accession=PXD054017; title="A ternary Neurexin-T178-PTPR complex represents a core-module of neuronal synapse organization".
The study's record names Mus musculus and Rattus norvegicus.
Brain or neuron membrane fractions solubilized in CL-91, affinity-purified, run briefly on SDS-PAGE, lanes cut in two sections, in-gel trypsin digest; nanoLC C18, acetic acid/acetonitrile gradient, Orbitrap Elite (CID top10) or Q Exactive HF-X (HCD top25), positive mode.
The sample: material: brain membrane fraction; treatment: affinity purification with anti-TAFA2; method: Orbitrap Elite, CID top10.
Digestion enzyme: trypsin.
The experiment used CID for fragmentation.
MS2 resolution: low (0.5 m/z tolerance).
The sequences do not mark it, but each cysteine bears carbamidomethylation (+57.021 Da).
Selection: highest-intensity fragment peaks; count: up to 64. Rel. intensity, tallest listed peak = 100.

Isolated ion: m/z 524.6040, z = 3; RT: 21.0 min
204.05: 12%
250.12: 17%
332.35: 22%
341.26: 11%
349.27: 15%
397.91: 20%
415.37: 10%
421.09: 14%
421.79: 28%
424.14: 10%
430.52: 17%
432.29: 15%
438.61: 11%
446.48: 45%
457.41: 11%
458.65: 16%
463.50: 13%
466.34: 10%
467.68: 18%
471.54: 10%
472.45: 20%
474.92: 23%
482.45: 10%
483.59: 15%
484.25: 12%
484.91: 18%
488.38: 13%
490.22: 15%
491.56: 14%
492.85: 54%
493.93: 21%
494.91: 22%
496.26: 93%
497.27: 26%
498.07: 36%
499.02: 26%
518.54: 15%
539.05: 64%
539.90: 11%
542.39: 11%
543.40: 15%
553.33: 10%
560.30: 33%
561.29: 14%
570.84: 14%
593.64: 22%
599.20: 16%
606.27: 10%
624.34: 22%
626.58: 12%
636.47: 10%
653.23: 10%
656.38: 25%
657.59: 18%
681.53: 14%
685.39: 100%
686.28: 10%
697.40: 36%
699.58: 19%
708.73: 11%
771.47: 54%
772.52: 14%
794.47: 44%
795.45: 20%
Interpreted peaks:
y3 432.29
y4 560.30
y5 697.40
y6 794.47
y7^2+ 446.48
y8^2+ 474.92
y9^2+ 539.05
b4 496.26
b5 624.34
b6^2+ 341.26
b10^2+ 570.84
b12^2+ 699.58
b2-H2O 250.12
y6^2+ or y10^3+ 397.91
b4 M+1 497.27
y4 M+1 561.29
y6 M+1 795.45
Sequences that fit: {"(pyro)-QRLDKGPPHQQER": 0.99}
Modifications: cyclisation to pyroglutamate on the N-terminus
Chemical formula: C66H106N24O21
Intensity explained: 37%
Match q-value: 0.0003